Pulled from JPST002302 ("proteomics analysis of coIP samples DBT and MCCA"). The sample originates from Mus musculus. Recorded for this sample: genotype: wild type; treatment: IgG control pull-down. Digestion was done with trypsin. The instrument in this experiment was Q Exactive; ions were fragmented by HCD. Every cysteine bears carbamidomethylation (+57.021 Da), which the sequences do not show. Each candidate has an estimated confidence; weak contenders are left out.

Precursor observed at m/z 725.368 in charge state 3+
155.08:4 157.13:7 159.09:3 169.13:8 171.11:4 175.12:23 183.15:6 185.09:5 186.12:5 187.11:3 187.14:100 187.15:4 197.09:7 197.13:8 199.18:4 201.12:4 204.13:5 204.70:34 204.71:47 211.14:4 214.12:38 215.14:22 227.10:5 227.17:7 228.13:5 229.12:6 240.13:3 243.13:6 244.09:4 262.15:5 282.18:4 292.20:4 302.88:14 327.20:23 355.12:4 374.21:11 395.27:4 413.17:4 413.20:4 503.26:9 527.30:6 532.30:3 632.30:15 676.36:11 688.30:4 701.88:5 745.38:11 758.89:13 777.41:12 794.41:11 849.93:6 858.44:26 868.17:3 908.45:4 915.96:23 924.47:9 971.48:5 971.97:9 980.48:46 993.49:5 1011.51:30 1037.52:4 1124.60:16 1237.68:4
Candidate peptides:
#1 TLEDQANE[Dehydrated]YRVKLEEAQR (confidence 0.80)
#2 something unlisted (confidence 0.20)
Annotated peaks: 175.12 [y1+] | 187.14 [a2+] | 197.13 [b2-H2O+] | 215.14 [b2+] | 243.13 [internal LE] | 244.09 [internal DQ] | 374.21 [y3+] | 503.26 [y4+] | 632.30 [y5+] | 701.88 [y11++] | 745.38 [y6+] | 758.89 [y12++] | 794.41 [y13++] | 849.93 [y14-NH3++] | 858.44 [y14++] | 915.96 [y15++] | 971.48 [y16-H2O++] | 971.97 [y16-NH3++] | 980.48 [y16++]